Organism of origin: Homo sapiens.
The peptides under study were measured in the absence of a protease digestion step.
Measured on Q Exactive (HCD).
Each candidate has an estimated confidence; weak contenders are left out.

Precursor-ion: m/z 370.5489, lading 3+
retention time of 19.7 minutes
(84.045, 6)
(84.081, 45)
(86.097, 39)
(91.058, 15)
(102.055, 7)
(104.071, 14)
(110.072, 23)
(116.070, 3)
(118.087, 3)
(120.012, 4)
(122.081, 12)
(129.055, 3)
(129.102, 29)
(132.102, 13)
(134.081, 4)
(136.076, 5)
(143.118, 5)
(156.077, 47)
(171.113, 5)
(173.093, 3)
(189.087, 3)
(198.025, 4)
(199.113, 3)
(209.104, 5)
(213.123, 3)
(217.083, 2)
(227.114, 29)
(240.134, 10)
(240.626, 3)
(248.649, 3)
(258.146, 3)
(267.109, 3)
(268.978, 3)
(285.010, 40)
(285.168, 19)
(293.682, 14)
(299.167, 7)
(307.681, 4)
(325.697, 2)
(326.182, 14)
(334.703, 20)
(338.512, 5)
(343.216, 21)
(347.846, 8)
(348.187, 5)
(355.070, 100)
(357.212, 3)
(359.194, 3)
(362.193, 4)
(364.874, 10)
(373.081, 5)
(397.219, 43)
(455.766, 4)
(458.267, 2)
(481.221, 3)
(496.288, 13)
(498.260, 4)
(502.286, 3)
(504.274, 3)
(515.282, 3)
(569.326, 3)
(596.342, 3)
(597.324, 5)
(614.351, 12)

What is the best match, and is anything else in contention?
KEKEVVAVAH (almost certain, 99%)

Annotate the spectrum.
y1 156.077; Imm-K-NH3 84.081; y4 397.219; y2 227.114; Imm-H 110.072; y3 326.182; y5 496.288; b5 614.351; prec-NH3(3+) 364.874; b2-H2O 240.134; Imm-E 102.055; b5-NH3(2+) 299.167; Imm-E-H2O 84.045; b5-NH3 597.324; y2-H2O 209.104; b5(2+) 307.681; b4-NH3 498.260; b2 258.146; b4 515.282; b5-H2O 596.342; y5(2+) 248.649; y4(2+) 199.113; b6(2+) 357.212

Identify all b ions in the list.
b2, b4, b5 and b6.

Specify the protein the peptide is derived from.
Serine/threonine-protein kinase SMG1 (SMG1, Q96Q15), residues 537 to 546.